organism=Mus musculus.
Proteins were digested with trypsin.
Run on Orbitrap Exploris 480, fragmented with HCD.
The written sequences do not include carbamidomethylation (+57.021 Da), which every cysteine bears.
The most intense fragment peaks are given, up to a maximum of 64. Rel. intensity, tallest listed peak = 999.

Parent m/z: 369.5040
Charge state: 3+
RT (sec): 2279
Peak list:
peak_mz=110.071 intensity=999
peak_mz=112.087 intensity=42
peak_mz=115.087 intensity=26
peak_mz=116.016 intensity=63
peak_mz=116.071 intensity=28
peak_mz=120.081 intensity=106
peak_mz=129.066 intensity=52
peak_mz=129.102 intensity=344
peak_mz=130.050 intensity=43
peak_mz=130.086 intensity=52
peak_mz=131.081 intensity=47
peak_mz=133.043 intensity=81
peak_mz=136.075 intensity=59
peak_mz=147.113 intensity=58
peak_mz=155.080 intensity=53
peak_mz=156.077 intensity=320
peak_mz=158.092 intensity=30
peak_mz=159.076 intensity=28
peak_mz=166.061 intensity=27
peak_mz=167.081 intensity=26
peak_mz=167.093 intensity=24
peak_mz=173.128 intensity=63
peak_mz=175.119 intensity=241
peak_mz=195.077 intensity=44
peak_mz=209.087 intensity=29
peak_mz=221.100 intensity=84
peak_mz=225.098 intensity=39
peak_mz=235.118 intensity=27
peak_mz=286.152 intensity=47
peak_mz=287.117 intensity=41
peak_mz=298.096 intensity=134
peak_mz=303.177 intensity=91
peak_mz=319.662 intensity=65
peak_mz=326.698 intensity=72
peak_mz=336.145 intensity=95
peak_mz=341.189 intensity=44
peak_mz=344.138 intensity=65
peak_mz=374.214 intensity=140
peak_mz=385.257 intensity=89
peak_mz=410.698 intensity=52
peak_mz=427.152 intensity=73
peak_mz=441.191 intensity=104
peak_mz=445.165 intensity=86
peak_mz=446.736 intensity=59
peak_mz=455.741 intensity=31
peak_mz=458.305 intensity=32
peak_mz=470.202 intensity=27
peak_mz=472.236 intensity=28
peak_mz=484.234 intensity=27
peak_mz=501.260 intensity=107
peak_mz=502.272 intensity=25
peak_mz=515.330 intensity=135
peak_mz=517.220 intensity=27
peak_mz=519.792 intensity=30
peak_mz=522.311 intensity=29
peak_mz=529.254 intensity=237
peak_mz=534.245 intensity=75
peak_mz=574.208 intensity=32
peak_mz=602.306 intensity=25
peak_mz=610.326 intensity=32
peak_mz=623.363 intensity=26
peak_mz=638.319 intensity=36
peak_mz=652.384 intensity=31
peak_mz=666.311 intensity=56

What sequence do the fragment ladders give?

The precursor ion (m/z 369.5040, charge 3+) has a neutral mass of 1105.490 Da.

y series read C-terminus first; origin at water plus a proton (19.018):
y1 156.077: +137.059 = H
y2 287.117: +131.040 = M
y3 344.138: +57.021 = G
y4 441.191: +97.053 = P
End of the y ladder to MH+: 665.31 = a stretch that the mass alone does not identify

b ions read from the N-terminal end; the starting point is a proton (1.007):
b 341.189: +340.182 = a stretch that the mass alone does not identify
b 472.236: +131.047 = M
b 529.254: +57.018 = G
b 666.311: +137.057 = H

Reading, N- to C-terminus: <340.182>MGHPGMH (unresolved stretches are given as masses).

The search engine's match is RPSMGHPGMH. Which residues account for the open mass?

- RPS: calculated 340.186, observed 340.182
Its calculated mass is 1105.491 Da, and the precursor gives 1105.490.

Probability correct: 99%
Peak labels: imm. H at 110.071; imm. R-NH3 at 112.087; y_1 at 156.077; y_4²⁺ at 221.100; y_2 at 287.117; b_3 at 341.189; y_3 at 344.138; b_8²⁺ at 410.698; y_4 at 441.191; b_4 at 472.236; a_5 at 501.260; b_5 at 529.254; a_6 at 638.319; b_6 at 666.311